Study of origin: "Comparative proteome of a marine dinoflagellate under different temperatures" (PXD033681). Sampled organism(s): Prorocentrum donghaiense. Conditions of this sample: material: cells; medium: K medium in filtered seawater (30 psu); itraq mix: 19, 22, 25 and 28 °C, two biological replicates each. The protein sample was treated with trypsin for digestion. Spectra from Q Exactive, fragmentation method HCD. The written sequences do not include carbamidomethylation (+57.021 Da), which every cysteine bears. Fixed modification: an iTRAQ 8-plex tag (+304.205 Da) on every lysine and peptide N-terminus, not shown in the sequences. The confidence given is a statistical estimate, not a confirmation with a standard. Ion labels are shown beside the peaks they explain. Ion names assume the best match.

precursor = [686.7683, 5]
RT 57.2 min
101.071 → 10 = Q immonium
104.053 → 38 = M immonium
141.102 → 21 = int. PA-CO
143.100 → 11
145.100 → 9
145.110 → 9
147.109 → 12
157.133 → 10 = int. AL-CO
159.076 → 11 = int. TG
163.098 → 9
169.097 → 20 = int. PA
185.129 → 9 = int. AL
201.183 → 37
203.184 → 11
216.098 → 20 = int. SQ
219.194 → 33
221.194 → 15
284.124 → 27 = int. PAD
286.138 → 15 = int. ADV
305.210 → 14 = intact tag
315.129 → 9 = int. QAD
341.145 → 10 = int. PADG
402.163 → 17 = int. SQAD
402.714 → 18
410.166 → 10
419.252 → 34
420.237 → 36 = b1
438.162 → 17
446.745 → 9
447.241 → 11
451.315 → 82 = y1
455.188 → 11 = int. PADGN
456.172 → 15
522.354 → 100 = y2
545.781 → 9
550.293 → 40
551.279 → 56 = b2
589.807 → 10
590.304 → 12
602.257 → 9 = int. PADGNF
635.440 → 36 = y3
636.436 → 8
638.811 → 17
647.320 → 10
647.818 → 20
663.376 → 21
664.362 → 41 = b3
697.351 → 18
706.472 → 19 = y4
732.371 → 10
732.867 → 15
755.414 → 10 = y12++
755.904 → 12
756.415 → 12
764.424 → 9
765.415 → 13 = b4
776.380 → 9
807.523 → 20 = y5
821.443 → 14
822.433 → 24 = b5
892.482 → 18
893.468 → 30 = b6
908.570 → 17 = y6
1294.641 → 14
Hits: {"N(+0.98)MITGASQADVALIMVPADGNFTTAIAK": "40%", "NMITGASQ(+0.98)ADVALIMVPADGNFTTAIAK": "35%", "NMITGASQADVALIMVPADGN(+0.98)FTTAIAK": "15%"}